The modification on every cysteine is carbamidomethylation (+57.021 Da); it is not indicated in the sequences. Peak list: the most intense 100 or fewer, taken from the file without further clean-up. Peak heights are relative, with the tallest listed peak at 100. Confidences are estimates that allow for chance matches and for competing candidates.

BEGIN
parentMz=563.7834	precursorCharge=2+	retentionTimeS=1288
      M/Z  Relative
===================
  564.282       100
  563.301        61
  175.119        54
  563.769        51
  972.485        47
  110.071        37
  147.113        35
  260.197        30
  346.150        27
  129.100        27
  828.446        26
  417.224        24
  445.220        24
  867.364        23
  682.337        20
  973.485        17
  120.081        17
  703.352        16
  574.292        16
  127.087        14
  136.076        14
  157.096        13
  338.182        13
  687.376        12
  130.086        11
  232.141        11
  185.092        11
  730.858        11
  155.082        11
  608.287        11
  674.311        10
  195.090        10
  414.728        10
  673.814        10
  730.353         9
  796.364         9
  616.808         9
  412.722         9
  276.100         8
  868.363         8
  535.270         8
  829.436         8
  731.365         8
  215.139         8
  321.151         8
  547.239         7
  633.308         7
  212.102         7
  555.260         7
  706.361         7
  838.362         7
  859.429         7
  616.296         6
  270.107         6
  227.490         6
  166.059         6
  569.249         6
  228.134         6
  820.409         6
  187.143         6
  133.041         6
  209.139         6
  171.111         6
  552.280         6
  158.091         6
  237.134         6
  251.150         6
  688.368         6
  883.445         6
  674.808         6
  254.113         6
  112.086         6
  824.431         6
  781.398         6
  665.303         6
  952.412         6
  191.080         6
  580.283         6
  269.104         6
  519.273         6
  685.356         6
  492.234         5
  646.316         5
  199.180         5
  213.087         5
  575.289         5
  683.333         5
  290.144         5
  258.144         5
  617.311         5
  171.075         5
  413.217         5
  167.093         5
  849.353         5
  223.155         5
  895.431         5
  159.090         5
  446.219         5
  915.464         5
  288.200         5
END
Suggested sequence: (pyro)-QPHVYGSDIK, probability 0.99
Precursor error: +6.0 ppm
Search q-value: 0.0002
Species: Bos taurus
Neutral mass: 1125.552 Da
Labelled peaks: 110.071 (imm H), 130.086 (y1-NH3), 136.076 (imm Y), 147.113 (y1), 191.080 (b2-H2O), 260.197 (y2), 346.150 (b3), 417.224 (a4), 445.220 (b4), 446.219 (b4 isotope), 519.273 (y5), 555.260 (parent-NH3²⁺), 608.287 (b5), 665.303 (b6), 682.337 (y6), 781.398 (y7), 849.353 (b8-H2O), 867.364 (b8), 868.363 (b8 isotope)

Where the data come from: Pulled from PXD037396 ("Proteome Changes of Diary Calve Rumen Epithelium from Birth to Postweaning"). The sample material stems from Bos taurus. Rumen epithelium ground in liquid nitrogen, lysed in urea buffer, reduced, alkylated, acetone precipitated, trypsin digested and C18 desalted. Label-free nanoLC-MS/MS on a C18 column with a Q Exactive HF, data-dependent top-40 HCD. Experimental condition: strain: Holstein; material: rumen epithelium. enzyme=trypsin. The measurements used Q Exactive HF as the mass spectrometer and HCD for fragmentation.